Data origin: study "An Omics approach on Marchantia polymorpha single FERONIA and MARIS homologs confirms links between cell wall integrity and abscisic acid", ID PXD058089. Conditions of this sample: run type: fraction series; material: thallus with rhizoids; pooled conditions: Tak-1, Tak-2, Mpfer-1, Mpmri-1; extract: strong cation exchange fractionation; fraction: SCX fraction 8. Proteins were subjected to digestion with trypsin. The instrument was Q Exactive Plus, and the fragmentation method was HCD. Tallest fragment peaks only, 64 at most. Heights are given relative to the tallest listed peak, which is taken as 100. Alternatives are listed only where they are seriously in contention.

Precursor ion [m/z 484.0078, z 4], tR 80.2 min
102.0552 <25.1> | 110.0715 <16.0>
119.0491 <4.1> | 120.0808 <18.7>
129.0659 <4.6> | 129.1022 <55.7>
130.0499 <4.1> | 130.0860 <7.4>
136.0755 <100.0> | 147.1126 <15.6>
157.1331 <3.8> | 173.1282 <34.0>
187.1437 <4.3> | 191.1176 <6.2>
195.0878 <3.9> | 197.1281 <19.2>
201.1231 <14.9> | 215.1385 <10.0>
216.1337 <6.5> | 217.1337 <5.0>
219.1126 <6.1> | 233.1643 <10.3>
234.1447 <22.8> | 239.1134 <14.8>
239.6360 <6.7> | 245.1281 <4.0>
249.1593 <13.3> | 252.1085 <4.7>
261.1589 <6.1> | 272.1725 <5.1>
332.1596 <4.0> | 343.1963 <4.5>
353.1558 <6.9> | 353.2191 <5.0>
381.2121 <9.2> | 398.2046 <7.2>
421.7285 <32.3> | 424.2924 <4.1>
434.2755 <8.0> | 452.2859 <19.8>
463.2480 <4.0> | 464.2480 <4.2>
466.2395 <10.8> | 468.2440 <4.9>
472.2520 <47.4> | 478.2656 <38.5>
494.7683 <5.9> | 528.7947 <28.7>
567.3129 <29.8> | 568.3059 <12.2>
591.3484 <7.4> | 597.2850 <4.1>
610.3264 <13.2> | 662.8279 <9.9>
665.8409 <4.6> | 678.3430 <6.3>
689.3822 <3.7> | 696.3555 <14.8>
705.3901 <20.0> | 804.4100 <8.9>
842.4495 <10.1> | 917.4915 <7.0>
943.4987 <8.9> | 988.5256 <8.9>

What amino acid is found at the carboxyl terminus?
That is lysine (K).

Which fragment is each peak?
136.0755 (Y immonium) | 129.1022 (y1-18) | 472.2520 (y8^2) | 478.2656 (y4) | 421.7285 (y7^2) | 567.3129 (b5-18) | 528.7947 (y9^2) | 102.0552 (a1) | 234.1447 (y2) | 705.3901 (y6) | 452.2859 (b4-18) | 120.0808 (F immonium) | 110.0715 (H immonium) | 147.1126 (y1) | 696.3555 (b6-18) | 239.1134 (internal TH) | 610.3264 (y10^2) | 466.2395 (internal ITHN) | 842.4495 (y7) | 215.1385 (a2) | 662.8279 (b11-18^2) | 381.2121 (y3) | 943.4987 (y8) | 130.0860 (y1-17) | 591.3484 (y5) | 353.1558 (internal THN) | 239.6360 (y4^2) | 216.1337 (y2-18) | 217.1337 (internal PF-28) | 353.2191 (b3-18) | 252.1085 (internal HN) | 665.8409 (y11-18^2) | 343.1963 (internal KVD) | 463.2480 (y8-18^2) | 245.1281 (internal PF) | 332.1596 (internal PFS)

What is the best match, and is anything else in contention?
EIKVDEYITHNLPFSK (99%)

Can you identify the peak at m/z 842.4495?
The signal at m/z 842.4495 is annotated y7: the last 7 residues (HNLPFSK), charge 1+.

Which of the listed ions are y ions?
y1, y2, y3, y4, y5, y6, y7, y8, y9 and y10.